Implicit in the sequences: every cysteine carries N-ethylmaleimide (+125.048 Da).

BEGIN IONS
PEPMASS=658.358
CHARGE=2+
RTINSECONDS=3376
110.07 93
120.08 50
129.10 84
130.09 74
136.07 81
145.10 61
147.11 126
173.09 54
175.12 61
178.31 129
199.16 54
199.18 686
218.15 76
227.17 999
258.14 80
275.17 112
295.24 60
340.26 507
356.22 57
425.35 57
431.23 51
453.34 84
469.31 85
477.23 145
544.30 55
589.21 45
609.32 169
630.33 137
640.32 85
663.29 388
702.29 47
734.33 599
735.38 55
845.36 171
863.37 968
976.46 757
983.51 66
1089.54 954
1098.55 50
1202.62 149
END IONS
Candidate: ILLIEAGESDQK
Certainty: 0.99
Lower-ranked matches: none found
Mods: none
Elemental formula: C57H98N14O21
Theoretical neutral mass: 1314.7031 Da
Explained intensity: 82%
Bond coverage: 9 of 11
Stretches of unproven order: G7-E8, S9-D10
Peak assignments: 227.17 = b2; 863.37 = y8; 1089.54 = y10; 976.46 = y9; 199.18 = a2; 734.33 = y7; 340.26 = b3; 663.29 = y6; 845.36 = y8-H2O; 1202.62 = y11; 477.23 = y4; 147.11 = y1; 275.17 = y2; 129.10 = y1-H2O; 453.34 = b4; 258.14 = y2-NH3; 130.09 = y1-NH3; 356.22 = int. LIE; 425.35 = a4

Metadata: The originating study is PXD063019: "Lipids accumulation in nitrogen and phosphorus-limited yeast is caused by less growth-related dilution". Species listed for the study: Yarrowia lipolytica and Rhodotorula toruloides. Recorded for this sample: strain: IFO0880; material: cells; method: label-free data-dependent acquisition, Orbitrap Fusion Lumos. Digested with trypsin. Ion dissociation was performed by HCD.